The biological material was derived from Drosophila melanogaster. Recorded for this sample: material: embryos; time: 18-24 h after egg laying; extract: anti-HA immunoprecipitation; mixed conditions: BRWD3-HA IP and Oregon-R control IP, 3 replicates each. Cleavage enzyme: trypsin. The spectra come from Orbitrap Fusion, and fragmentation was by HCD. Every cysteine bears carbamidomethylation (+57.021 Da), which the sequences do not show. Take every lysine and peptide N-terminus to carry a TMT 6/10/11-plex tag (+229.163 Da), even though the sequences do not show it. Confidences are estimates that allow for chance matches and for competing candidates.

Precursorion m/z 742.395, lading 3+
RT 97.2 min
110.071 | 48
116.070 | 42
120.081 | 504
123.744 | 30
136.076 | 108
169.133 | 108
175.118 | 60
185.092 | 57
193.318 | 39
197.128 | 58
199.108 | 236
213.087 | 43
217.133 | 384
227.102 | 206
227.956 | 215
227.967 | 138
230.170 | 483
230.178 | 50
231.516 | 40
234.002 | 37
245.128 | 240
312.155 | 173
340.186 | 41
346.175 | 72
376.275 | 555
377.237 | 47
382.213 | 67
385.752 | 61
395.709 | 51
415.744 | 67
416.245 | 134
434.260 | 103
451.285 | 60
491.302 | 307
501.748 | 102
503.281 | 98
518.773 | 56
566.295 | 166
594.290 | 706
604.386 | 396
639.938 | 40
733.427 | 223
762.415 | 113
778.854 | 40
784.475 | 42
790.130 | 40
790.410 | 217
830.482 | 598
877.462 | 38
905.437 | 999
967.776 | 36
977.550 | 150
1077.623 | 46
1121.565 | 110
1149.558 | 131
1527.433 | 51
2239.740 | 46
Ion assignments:
| m/z | ion |
|---|---|
| 120.081 | F immonium |
| 169.133 | internal PV-CO |
| 185.092 | internal DP-CO |
| 197.128 | internal PV |
| 199.108 | internal PE-CO |
| 213.087 | internal DP |
| 217.133 | internal PF-CO |
| 227.102 | internal PE |
| 230.170 | cleaved tag |
| 245.128 | internal PF |
| 312.155 | internal PVD |
| 340.186 | internal PEL |
| 376.275 | y1 |
| 377.237 | b1 |
| 415.744 | y5 2+ |
| 416.245 | b2-H2O |
| 434.260 | b2 |
| 491.302 | y2 |
| 566.295 | a3 |
| 594.290 | b3 |
| 604.386 | y3 |
| 733.427 | y4 |
| 762.415 | a5 |
| 790.410 | b5 |
| 830.482 | y5 |
| 905.437 | b6 |
| 977.550 | y6 |
| 1121.565 | a8 |
| 1149.558 | b8 |
ID: FGCPVDPFVFPELDK
Match confidence: 99%
Modifications: only the fixed ones
Formula: C100[13C]8H159N19[15N]2O27S
Calculated monoisotopic mass: 2224.1644 Da
Matched intensity: 81%
Bonds covered: 12 of 14
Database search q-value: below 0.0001
Stretches of unproven order: P4-V5, P7-F8